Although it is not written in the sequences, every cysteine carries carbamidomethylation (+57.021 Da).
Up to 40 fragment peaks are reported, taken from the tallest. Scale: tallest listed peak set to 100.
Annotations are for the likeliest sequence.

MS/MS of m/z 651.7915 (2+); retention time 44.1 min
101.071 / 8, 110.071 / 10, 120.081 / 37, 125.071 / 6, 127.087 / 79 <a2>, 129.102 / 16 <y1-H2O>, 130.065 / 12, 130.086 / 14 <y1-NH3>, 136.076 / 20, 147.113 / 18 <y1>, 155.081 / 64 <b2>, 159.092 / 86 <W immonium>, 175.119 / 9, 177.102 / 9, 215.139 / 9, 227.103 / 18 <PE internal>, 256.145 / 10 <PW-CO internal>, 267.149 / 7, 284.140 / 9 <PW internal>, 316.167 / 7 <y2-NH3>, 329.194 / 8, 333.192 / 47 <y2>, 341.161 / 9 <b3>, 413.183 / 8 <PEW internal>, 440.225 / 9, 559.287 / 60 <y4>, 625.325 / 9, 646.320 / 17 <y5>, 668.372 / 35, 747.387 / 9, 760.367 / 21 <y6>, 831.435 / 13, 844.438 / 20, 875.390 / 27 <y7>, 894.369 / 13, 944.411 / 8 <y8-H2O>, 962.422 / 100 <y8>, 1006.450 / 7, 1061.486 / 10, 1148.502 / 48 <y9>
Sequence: GPWSDNSPEWK 99%
Elemental formula: C59H79N15O19
Theoretical neutral mass: 1301.5677 Da
Mass error: +0.6 ppm
Intensity explained: 72%
Backbone bonds with an ion: 8 of 10
Source protein: Calpain catalytic domain-containing protein (A0A5K4F2L7)
Residues: 395-405
Precursor neutral mass: 1301.568 Da
Order taken from the database: G1-P2, P8-E9

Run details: The sample analysed here came from Schistosoma mansoni. Experimental condition: material: esophageal fragment; time: adult, 45 days after mouse infection. Enzyme used for proteolysis: trypsin.